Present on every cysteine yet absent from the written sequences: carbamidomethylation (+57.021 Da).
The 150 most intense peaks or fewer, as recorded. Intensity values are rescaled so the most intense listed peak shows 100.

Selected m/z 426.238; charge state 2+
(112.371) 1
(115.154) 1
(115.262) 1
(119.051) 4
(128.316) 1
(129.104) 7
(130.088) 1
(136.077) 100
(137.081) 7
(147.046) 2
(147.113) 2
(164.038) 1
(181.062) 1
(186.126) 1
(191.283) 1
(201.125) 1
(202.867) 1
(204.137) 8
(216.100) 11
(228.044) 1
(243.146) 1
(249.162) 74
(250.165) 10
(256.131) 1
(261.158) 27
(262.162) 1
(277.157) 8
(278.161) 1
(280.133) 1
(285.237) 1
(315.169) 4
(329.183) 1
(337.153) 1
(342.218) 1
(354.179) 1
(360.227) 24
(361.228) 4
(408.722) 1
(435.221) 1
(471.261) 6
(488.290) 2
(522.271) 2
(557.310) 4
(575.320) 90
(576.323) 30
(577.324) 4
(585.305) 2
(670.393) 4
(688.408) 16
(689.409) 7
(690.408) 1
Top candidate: YLSQVGGK
Conf.: 0.99
Modifications: none; Elemental formula: C38H62N10O12; Calculated mass: 850.4549 Da; Intensity explained: 95%; Cleavages seen: 7 of 7; Protein match: tRNA wybutosine-synthesizing protein 5 (TYW5, A2RUC4); Protein's organism: Homo sapiens; Neutral mass: 850.461 Da; Order not shown by the fragments: none
Peak identities:
y1: 147.11
y2: 204.14
y3: 261.16
y4: 360.23
y5: 488.29
y6: 575.32
y7: 688.41
b2: 277.16
y1-H2O: 129.10
y1-NH3: 130.09
y2-H2O: 186.13
y3-H2O: 243.15
y4-H2O: 342.22
y5-NH3: 471.26
y6-H2O: 557.31
y7-H2O: 670.39
a2: 249.16
LS internal: 201.13
SQ internal: 216.10
SQV internal: 315.17
LSQ internal: 329.18
imm Y: 136.08
imm Y 13C: 137.08
a2 13C: 250.17
y3 13C: 262.16
b2 13C: 278.16
y4 13C: 361.23
y6 13C: 576.32
y6 13C2: 577.32
y7 13C: 689.41
y7 13C2: 690.41

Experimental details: Sample: Homo sapiens. Fragment ions were generated by HCD.